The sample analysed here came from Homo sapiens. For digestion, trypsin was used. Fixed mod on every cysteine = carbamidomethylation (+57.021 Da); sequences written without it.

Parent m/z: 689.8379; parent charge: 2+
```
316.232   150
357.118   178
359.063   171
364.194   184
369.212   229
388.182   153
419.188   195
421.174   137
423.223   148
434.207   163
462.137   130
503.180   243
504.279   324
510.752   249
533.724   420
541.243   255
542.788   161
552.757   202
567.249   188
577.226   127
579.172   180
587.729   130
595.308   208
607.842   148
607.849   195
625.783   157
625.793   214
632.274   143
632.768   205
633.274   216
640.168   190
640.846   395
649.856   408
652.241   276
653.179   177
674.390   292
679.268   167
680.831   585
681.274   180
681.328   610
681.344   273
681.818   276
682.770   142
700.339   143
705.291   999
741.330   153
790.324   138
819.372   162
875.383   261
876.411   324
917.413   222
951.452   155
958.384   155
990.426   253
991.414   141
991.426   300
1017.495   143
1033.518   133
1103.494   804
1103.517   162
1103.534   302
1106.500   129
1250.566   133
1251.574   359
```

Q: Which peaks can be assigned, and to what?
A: [(504.279, "b4"), (625.793, "y10^2"), (640.846, "p-H3PO4^2"), (674.390, "b6"), (680.831, "p-H2O^2"), (681.328, "p-NH3^2"), (705.291, "y5"), (875.383, "y7"), (917.413, "b7"), (990.426, "y8"), (991.426, "y8 M+1"), (1103.494, "y9"), (1103.517, "b9"), (1250.566, "y10")]

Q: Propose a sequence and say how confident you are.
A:
1. KFLDGIY(ph)VSEK	0.99

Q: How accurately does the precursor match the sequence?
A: Expected m/z 689.8363; deviation +2.3 ppm.

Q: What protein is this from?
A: Large ribosomal subunit protein uL6 (RPL9, P32969), residues 174 to 184.